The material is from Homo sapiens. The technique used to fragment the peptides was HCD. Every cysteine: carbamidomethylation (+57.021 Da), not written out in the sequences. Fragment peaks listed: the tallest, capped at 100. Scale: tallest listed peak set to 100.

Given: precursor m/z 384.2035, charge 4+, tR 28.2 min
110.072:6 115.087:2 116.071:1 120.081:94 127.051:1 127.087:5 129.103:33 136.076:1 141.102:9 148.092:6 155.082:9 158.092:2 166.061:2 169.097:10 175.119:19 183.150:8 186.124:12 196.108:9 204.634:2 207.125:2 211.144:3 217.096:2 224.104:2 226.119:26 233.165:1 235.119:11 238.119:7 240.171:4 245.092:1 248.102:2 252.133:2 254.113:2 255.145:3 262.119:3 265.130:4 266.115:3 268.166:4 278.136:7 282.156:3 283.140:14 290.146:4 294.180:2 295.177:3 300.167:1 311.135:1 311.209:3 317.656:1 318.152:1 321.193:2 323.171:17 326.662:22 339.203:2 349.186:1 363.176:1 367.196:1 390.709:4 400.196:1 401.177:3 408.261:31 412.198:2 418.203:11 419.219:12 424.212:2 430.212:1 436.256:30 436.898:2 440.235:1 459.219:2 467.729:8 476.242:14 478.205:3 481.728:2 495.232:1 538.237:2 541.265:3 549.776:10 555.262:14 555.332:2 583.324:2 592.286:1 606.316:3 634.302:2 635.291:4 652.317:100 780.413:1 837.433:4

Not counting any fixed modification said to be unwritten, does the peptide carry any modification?
None to report.

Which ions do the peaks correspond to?
- y1+ +R, 175.119
- y2+ +D, 290.146
- y3+ +Q, 418.203
- y4+ +H, 555.262
- y4++, 278.136
- y5+ +P, 652.317
- y5++, 326.662
- y6+ +K, 780.413
- y6++, 390.709
- y7+ +G, 837.433
- y7++, 419.219
- y8++ +N, 476.242
- y9++ +F, 549.776
- y10++ +L, 606.316
- y11+++ +P, 436.898
- b2+ +PA, 169.097
- b3+ +G, 226.119
- b4+ +P, 323.171
- b5+ +L, 436.256
- b6+ +F, 583.324
- y1-NH3+, 158.092
- y3-H2O+, 400.196
- y3-NH3+, 401.177
- y4-NH3+, 538.237
- y5-H2O+, 634.302
- y5-NH3+, 635.291
- y5-H2O++, 317.656
- y5-NH3++, 318.152
- y8-NH3++, 467.729
- y9-NH3++, 541.265
- a2+, 141.102
- a4+, 295.177
- a5+, 408.261
- a6+, 555.332
- int GP-CO, 127.087
- int GP, 155.082
- int PL-CO, 183.150
- int GK, 186.124
- int PH-CO, 207.125
- int PL, 211.144
- int PH, 235.119
- int FN, 262.119
- int GPL, 268.166
- int NGK, 300.167
- int AGPL, 339.203
- int PHQ, 363.176
- int PHQD, 478.205
- Imm-H, 110.072
- Imm-F, 120.081

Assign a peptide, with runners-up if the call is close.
{"PAGPLFNGKPHQDR": 0.99}

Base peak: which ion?
mz=652.317; ion=y5+; description=the last 5 residues (PHQDR), charge 1+

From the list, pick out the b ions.
b2, b3, b4, b5 and b6.

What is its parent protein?
Lipase member H (LIPH, Q8WWY8), residues 179 to 192.

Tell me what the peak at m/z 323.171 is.
You are looking at b4+ at m/z 323.171, which corresponds to the first 4 residues (PAGP), charge 1+.